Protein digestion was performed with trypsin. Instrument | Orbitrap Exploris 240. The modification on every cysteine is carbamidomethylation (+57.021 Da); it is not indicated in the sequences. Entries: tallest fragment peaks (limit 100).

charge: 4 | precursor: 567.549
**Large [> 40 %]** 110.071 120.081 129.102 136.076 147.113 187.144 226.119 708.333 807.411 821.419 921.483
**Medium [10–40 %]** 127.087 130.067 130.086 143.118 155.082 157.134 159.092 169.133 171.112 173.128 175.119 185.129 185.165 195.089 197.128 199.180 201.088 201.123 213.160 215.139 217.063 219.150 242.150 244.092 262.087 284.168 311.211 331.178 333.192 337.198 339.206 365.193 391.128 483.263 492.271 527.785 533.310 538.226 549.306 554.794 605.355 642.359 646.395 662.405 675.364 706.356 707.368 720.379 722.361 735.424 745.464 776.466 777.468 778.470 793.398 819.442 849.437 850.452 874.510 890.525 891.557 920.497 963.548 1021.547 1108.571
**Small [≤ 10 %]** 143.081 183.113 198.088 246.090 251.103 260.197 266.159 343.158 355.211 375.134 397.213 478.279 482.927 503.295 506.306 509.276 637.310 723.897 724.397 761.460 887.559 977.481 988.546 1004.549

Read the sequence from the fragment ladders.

Precursor record: m/z 567.549 | charge 4+ | neutral mass 2266.167 Da.

y series, C-terminal end first, starting from the mass of water plus a proton (19.018):
y1 147.113: +128.095 = K
y2 284.168: +137.055 = H
y3 355.211: +71.043 = A
y4 492.271: +137.060 = H
y5 605.355: +113.084 = L/I
y6 720.379: +115.024 = D
y7 807.411: +87.032 = S
y8 920.497: +113.086 = L/I
y9 1021.547: +101.050 = T
y10 1108.571: +87.024 = S
From the last y ion up to MH+: 1158.60 = a gap, left open

b series, read from the N-terminus, starting from a proton (1.007):
b2 171.112: +170.105 = a gap that could be A + V, or G + L/I
b4 365.193: +194.081 = a gap that could be G + H
b5 478.279: +113.086 = L/I
b7 708.333: +230.054 = a mass that would fit D + D
b8 821.419: +113.086 = L/I

b 821.419 plus y 1108.571 differs from the neutral mass plus two protons by 338.19 = a gap, left open

That gives <170.105><194.081>L<230.054>L<338.19>STLSDLHAHK; these steps do not settle the rest. Any L could be I.

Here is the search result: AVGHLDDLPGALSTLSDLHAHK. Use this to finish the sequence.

- AV: calculated 170.106, observed 170.105
- GH: calculated 194.080, observed 194.081
- DD: calculated 230.054, observed 230.054
- PGAL: calculated 338.195, observed 338.19
Its calculated mass is 2266.171 Da, and the precursor gives 2266.167.

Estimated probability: 0.99
Interpreted peaks: 110.071 = imm. H; 129.102 = y1-18; 130.086 = y1-17; 143.118 = a2; 147.113 = y1; 171.112 = b2; 226.119 = internal-PGA; 242.150 = internal-GAL; 266.159 = y2-18; 284.168 = y2; 337.198 = y3-18; 339.206 = internal-LPGA; 355.211 = y3; 365.193 = b4; 478.279 = b5; 482.927 = y14(3+); 483.263 = y14(3+) iso1; 492.271 = y4; 554.794 = y10(2+); 605.355 = y5; 675.364 = y13(2+); 708.333 = b7; 720.379 = y6; 723.897 = y14(2+); 724.397 = y14(2+) iso1; 807.411 = y7; 821.419 = b8; 920.497 = y8; 1021.547 = y9; 1108.571 = y10
Probable co-eluting peptide: M[+15.9949]NEVISLWK, charge 2, m/z 568.29; its peaks: 262.087 = b2; 333.192 = y2; 391.128 = b3; 533.310 = y4; 646.395 = y5; 745.464 = y6; 874.510 = y7; 988.546 = y8